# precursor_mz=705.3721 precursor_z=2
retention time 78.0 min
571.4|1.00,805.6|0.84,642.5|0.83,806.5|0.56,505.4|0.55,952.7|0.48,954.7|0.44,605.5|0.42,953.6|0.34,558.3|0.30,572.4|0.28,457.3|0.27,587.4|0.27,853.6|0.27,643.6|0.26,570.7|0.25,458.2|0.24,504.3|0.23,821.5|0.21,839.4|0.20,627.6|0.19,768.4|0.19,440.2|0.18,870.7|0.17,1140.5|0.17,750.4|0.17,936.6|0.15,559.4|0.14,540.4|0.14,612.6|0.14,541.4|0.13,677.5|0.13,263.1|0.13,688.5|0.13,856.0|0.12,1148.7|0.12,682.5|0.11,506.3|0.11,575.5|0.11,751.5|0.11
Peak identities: 571.4 is y_5, 642.5 is y_6 +A, 805.6 is y_7 +Y, 952.7 is y_8 +F, 605.5 is y_11 2+ +ADA, 768.4 is b_7, 839.4 is b_8 +A, 936.6 is b_9 +P, 457.3 is y_4-NH3, 440.2 is b_5-H2O, 587.4 is b_6-H2O, 750.4 is b_7-H2O, 821.5 is b_8-H2O, 572.4 is y_5 13C, 643.6 is y_6 13C, 751.5 is b_7-H2O 13C, 806.5 is y_7 13C, 953.6 is y_8 13C
Peptide call: SIADAFYAPVVTR
Probability correct: 90%
Share of listed intensity explained: 61%; Bonds covered: 6 of 12; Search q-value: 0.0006; Protein: Glutathione S-transferase domain protein (MXAN_0874, Q1DDY8); Location: 161-173; Precursor neutral mass: 1408.730 Da; Order not shown by the fragments: S1-I2, A3-A5, V10-R13

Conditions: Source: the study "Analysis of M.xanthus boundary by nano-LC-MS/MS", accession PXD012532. Species: Myxococcus xanthus DK 1622. Experimental condition: strain: DK1622; material: colony cells from interaction zone; medium: CTT agar (1.5%); pairing: wild type with wild type (non-boundary); genotype: wild type. The sample was digested using trypsin. Spectra from LTQ Orbitrap Velos, fragmentation method CID. Low-resolution MS/MS; allow 0.5 m/z on fragment masses.